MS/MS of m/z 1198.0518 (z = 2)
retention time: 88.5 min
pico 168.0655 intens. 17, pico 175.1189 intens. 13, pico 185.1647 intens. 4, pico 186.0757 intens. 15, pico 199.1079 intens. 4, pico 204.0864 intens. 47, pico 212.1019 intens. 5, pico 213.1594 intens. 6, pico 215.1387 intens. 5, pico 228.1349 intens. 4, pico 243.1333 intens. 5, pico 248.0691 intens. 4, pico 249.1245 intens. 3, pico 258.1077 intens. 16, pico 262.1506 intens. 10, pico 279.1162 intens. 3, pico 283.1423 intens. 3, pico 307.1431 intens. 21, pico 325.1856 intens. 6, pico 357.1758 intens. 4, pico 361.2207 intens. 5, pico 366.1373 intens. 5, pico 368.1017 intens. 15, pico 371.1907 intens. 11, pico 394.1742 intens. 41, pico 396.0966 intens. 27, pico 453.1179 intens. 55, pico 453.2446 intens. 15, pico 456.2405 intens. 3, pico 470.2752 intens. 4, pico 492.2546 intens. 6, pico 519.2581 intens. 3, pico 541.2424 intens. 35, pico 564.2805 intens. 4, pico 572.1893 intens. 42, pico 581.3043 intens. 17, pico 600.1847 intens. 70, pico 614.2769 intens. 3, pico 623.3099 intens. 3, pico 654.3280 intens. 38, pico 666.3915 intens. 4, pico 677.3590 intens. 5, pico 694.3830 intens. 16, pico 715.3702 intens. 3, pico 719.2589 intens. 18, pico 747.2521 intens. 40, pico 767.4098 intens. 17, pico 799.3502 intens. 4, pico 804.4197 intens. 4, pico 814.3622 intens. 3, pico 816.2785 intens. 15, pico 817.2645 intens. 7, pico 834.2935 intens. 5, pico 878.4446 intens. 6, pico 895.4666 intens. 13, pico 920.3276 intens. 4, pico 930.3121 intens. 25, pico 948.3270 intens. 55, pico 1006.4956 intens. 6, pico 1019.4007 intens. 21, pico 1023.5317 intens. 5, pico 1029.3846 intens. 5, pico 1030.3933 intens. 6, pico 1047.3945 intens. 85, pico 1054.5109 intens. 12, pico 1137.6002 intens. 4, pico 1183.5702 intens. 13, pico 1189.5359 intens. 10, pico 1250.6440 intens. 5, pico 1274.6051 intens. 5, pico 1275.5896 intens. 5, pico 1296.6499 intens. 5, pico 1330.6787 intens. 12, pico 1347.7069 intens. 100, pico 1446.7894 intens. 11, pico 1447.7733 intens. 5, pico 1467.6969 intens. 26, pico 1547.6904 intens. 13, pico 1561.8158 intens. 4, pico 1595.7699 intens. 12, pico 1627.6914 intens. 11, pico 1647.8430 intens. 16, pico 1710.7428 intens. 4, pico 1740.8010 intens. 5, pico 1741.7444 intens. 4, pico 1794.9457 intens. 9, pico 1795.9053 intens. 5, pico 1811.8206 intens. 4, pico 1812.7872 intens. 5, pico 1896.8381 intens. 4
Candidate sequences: {"C[+39.9949]DHGFFSNVPNLQEILFSC[+57.0215]K": "medium"}
Observed mass: 2394.089 Da
Peak annotations:
| m/z | ion |
|---|---|
| 212.1019 | internal-PN |
| 215.1387 | internal-EI-CO |
| 228.1349 | internal-NL |
| 243.1333 | internal-EI |
| 248.0691 | internal-SC[+57.0215] |
| 258.1077 | internal-QE |
| 307.1431 | y2 |
| 325.1856 | internal-PNL |
| 368.1017 | a3 |
| 371.1907 | internal-LQE |
| 394.1742 | y3 |
| 396.0966 | b3 |
| 453.1179 | b4 |
| 453.2446 | internal-PNLQ |
| 541.2424 | y4 |
| 572.1893 | a5 |
| 600.1847 | b5 |
| 654.3280 | y5 |
| 715.3702 | y12-H2O 2+ |
| 719.2589 | a6 |
| 747.2521 | b6 |
| 767.4098 | y6 |
| 816.2785 | b7-H2O |
| 834.2935 | b7 |
| 878.4446 | y7-H2O |
| 920.3276 | a8 |
| 930.3121 | b8-H2O |
| 948.3270 | b8 |
| 1006.4956 | y8-H2O |
| 1019.4007 | a9 |
| 1029.3846 | b9-H2O |
| 1030.3933 | b9-H2O isotope |
| 1047.3945 | b9 |
| 1137.6002 | y9 |
| 1189.5359 | precursor-NH3 2+ |
| 1330.6787 | y11-H2O |
| 1447.7733 | y12 |
| 1561.8158 | y13 |
| 1741.7444 | b15 |
| 1795.9053 | y15 |

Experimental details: Material from Dreissena polymorpha was analysed. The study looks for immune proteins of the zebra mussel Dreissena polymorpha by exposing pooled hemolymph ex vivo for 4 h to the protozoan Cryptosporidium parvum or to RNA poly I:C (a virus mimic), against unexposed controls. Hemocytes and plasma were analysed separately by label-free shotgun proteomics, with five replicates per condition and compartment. The enzyme used for digestion was trypsin. Measurements were performed with Q Exactive HF as the instrument.